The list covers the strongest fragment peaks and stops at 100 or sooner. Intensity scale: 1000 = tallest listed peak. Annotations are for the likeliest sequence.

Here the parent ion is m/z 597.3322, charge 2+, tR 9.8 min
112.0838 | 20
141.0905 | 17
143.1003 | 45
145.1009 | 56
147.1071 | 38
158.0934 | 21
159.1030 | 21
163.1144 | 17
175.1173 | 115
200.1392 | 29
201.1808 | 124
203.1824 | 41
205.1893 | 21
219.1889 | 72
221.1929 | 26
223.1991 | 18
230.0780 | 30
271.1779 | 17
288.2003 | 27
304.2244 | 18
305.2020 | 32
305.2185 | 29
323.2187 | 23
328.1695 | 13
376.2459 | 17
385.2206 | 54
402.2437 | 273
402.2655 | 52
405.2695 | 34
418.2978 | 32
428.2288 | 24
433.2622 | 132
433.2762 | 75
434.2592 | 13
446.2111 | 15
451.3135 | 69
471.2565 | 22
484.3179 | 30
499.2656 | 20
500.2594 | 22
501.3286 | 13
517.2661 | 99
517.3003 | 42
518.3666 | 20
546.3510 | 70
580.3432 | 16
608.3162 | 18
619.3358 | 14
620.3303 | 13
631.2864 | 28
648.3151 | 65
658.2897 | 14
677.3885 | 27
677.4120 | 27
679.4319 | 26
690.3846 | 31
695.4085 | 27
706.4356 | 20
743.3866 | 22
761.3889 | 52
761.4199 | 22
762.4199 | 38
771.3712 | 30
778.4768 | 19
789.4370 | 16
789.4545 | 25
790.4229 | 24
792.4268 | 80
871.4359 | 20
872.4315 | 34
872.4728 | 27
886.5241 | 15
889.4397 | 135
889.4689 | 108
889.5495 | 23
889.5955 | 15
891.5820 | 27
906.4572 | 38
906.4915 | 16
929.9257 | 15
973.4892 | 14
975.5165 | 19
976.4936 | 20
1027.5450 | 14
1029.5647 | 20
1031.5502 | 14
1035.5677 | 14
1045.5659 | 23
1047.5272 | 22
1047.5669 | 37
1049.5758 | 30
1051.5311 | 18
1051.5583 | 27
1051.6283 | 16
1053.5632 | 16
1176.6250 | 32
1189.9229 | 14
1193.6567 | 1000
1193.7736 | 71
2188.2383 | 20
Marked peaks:
y1 175.1173
y2 288.2003
y3 402.2437
y4 517.2661
y5 648.3151
y6 761.3889
b1 433.2622
b2 546.3510
b3 677.3885
b5 906.4572
y1-NH3 158.0934
y2-NH3 271.1779
y3-NH3 385.2206
y5-NH3 631.2864
b5-NH3 889.4397
a1 405.2695
precursor 1193.6567
Sequences that fit:
  [iTRAQ8plex]-QLMN[Deamidated]NIR, probability 99%
Modified residues: an iTRAQ 8-plex tag on the N-terminus and deamidation on N4
Formula: C43[13C]7H88N15[15N]O15S
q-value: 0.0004
Observed mass: 1192.650 Da

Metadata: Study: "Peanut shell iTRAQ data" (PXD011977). The sample derives from Arachis hypogaea. Sample conditions: run type: fraction series; material: shell; extract: high-pH reversed-phase peptide fraction; itraq channels: mixed treatment conditions. Proteins were subjected to digestion with trypsin. Spectrometer: TripleTOF 5600.